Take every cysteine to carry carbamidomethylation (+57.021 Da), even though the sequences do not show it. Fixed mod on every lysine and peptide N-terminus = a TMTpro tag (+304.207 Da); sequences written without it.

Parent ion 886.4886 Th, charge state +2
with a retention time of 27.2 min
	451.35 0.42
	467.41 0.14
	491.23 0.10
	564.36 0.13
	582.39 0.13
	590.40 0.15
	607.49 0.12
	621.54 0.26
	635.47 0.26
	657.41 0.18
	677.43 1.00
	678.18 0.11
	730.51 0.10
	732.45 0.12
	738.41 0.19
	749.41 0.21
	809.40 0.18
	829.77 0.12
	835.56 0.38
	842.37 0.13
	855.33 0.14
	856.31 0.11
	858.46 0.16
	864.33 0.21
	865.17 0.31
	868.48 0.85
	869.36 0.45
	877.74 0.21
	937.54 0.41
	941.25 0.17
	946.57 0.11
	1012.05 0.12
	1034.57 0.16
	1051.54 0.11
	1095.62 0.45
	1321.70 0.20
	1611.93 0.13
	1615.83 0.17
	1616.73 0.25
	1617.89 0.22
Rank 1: SSSATAQGTPEK - likely, 80%; none of these - unlikely, 20%
Precursor neutral mass: 1770.963 Da
Annotation:
y1 or a2: 451.35
y3: 677.43
b5: 738.41
b6: 809.40
y5: 835.56
p-H2O 2+: 877.74
b7: 937.54
y6-NH3: 946.57
y7: 1034.57
b9: 1095.62
b11: 1321.70

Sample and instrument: Species: Homo sapiens. Sample conditions: material: retina (macular punch inferior to fovea); mixed in multiplex: post-mortem interval 12 h and 18 h, 7 donors; fraction: high pH fraction 22% acetonitrile. The digestion used trypsin. Note that the data were acquired on Orbitrap Eclipse with CID fragmentation. Fragment m/z values are accurate only to about 0.5.